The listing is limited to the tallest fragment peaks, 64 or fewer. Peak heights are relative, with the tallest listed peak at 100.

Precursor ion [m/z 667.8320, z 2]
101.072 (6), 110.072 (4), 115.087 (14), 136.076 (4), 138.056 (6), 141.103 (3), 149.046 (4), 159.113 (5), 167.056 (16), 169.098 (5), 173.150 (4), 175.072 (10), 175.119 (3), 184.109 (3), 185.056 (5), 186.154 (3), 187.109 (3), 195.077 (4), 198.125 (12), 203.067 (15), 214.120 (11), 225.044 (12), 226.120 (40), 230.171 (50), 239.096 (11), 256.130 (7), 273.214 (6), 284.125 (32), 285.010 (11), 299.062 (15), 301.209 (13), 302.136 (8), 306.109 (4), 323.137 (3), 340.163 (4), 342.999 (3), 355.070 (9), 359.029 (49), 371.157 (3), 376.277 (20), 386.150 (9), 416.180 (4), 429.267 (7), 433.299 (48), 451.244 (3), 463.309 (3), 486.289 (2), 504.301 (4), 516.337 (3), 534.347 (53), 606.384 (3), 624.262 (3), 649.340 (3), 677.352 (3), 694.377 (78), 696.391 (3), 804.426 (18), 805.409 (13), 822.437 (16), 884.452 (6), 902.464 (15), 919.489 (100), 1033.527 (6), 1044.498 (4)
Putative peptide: DSVNPQC[Carbamidomethyl]TGK[TMT6plex] [99%]
Mods: carbamidomethylation on C7 and a TMT 6/10/11-plex tag on K10
Molecular formula: C51[13C]4H92N15[15N]O20S
Theoretical neutral mass: 1333.6499 Da
Mass error: -0.3 ppm
Cleavages seen: 8 of 9
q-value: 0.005
Protein: Hypothetical lipoprotein (H16_B2304, Q0JYT8)
Residues: 106-115
Organism: Cupriavidus necator
Residues the ladder does not order: D1-S2
Fragment ions: 101.072 (Q immonium), 159.113 (internal SV-CO), 169.098 (internal SV-H2O), 175.072 (a(2)), 185.056 (b(2)-H2O), 187.109 (internal SV), 198.125 (internal PQ-CO), 203.067 (b(2)), 214.120 (internal VN), 226.120 (internal PQ), 230.171 (whole tag), 284.125 (b(3)-H2O), 302.136 (b(3)), 340.163 (internal NPQ), 376.277 (y(1)), 386.150 (internal PQC[Carbamidomethyl]), 416.180 (b(4)), 433.299 (y(2)), 451.244 (y(6)-H2O++), 516.337 (y(3)-H2O), 534.347 (y(3)), 624.262 (b(6)-NH3), 677.352 (y(4)-NH3), 694.377 (y(4)), 804.426 (y(5)-H2O), 805.409 (y(5)-NH3), 822.437 (y(5)), 902.464 (y(6)-NH3), 919.489 (y(6)), 1033.527 (y(7))

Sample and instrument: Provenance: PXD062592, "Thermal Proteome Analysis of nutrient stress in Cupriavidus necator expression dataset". The sample was obtained from Cupriavidus necator H16. Experimental condition: strain: H16; material: cells. Digestion enzyme: trypsin. Instrument: Q Exactive. Fragment m/z values are singly charged equivalents where a charge could be assigned, and as recorded otherwise.